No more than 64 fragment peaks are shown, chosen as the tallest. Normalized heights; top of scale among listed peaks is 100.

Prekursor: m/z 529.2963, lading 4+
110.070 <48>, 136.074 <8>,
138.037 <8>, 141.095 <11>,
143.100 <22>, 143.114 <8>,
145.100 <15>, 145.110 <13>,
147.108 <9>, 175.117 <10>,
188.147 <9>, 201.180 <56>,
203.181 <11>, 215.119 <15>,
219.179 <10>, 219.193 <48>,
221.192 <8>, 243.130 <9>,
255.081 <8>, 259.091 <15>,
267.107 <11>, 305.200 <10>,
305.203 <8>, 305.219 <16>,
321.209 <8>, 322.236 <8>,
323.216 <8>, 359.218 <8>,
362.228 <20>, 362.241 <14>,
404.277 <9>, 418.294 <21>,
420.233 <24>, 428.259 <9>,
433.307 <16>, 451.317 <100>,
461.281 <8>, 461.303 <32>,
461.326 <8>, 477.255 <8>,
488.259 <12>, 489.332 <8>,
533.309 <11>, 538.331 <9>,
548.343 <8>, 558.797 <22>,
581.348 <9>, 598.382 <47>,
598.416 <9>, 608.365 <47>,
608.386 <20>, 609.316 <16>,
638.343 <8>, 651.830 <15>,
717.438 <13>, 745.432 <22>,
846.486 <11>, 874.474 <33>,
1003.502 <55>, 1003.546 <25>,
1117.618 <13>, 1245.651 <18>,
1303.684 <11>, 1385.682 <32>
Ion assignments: 451.317 = y1 +K[iTRAQ8plex], 598.382 = y2 +F, 362.228 = b1 +[iTRAQ8plex]-G, 461.303 = b2 +V, 608.365 = b3 +F, 745.432 = b4 +H, 874.474 = b5 +E, 1003.502 = b6 +E, 558.797 = b7++ +L, 1245.651 = b8 +E, 651.830 = b9++ +G, 581.348 = y2-NH3, 1385.682 = b10-H2O, 433.307 = a2, 243.130 = internal EL, 259.091 = internal EE, 267.107 = internal HE, 110.070 = imm(H)
Ranked matches:
- [iTRAQ8plex]-GVFHEELEGTIFK[iTRAQ8plex] [99%]
Mods: an iTRAQ 8-plex tag on the N-terminus and an iTRAQ 8-plex tag on K13; Matched intensity: 47%; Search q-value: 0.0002; Residues the ladder does not order: T10-I11

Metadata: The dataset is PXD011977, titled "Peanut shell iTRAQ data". The sample material stems from Arachis hypogaea. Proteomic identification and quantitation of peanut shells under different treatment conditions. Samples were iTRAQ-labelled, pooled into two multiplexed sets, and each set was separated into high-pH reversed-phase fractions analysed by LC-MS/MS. Conditions of this sample: run type: fraction series; material: shell; extract: high-pH reversed-phase peptide fraction; itraq channels: mixed treatment conditions. Proteins were digested with trypsin. Acquired on TripleTOF 5600.